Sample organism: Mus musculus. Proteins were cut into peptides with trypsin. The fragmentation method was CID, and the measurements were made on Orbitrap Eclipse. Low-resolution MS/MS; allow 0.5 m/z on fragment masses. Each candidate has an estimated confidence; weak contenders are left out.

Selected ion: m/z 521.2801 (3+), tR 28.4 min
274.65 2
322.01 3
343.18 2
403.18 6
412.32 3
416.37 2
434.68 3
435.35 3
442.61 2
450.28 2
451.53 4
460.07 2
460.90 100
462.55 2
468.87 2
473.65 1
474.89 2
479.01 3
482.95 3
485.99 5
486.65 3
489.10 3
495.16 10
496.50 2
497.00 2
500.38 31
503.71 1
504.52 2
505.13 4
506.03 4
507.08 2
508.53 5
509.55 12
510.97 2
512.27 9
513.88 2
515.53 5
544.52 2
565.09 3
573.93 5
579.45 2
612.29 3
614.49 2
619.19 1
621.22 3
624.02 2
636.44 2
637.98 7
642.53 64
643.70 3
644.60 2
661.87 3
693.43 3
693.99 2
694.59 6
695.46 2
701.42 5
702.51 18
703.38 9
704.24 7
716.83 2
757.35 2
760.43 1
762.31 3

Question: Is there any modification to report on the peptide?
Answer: Yes, the peptide carries a TMTpro tag on the N-terminus.

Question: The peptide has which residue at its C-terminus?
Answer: Arginine, symbol R.

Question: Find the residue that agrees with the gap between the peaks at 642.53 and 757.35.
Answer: The distance between the peaks is 114.82, which fits the residue mass of aspartate (D), 115.03.

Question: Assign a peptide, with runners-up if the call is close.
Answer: [+304.2071]-SRQEDPEQLR
Estimated confidence: 98%
Alternatives: nothing close

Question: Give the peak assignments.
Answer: 460.90 -> b5 2+; 642.53 -> y5; 500.38 -> b6-H2O 2+; 509.55 -> b6 2+; 643.70 -> y5 M+1; 757.35 -> y6